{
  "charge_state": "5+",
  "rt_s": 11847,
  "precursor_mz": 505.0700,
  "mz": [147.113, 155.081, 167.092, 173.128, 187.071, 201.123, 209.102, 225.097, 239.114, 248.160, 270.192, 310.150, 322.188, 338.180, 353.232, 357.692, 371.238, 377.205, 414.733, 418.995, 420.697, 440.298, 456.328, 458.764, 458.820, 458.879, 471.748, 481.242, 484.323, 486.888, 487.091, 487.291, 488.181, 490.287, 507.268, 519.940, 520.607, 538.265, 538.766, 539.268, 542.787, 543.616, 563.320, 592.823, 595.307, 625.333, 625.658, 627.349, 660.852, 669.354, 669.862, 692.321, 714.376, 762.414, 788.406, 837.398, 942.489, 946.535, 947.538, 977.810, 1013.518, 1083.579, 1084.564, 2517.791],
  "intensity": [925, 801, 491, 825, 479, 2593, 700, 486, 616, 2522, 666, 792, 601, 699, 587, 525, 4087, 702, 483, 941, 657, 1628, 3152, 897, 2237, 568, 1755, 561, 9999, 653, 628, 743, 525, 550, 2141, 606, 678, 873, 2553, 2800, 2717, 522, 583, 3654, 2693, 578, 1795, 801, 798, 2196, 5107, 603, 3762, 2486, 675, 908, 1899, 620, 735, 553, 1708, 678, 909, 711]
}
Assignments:
147.113	y1
248.160	y2
377.205	y3
490.287	y4
627.349	y5
714.376	y6
357.692	y6^2
942.489	y8
471.748	y8^2
1013.518	y9
507.268	y9^2
1084.564	y10
542.787	y10^2
669.354	y13^2
788.406	y15^2
625.658	y18^3
270.192	b2
371.238	b3
484.323	b4
762.414	b6
946.535	b8
592.823	b10^2
669.862	b12^2
353.232	b3-18
660.852	b12-18^2
456.328	a4
155.081	int(PG)
173.128	int(LS-28)
187.071	int(AD)
201.123	int(LS)
209.102	int(AH)
225.097	int(SH)
239.114	int(HT)
310.150	int(AHT)
322.188	int(IAH)
338.180	int(LSH)
481.242	int(HIET)
947.538	b8 M+1
ID: RLTLYDIAHTPGVAADLSHIETK
Confidence: 90%
Modified residues: none
Theoretical neutral mass: 2520.3336 Da
Error: -7.9 ppm
Intensity explained: 72%
Bond coverage: 17 of 22
Protein's organism: Homo sapiens
Order taken from the database: R1-L2, I7-A8, H9-T10, P11-G12, D16-L17

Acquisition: Material from Homo sapiens was analysed. SILAC arginine labelling, urea lysis, 1:1 mixing, Lys-C and trypsin digestion, HILIC peptide fractionation, nano reversed-phase C18 50 cm column LC-MS/MS on a Q Exactive, Top10 data-dependent acquisition. The sample: strain: U2OS; material: whole cell lysate; method: SILAC (light vs heavy arginine), Q Exactive Top10 DDA. Fragmented using HCD.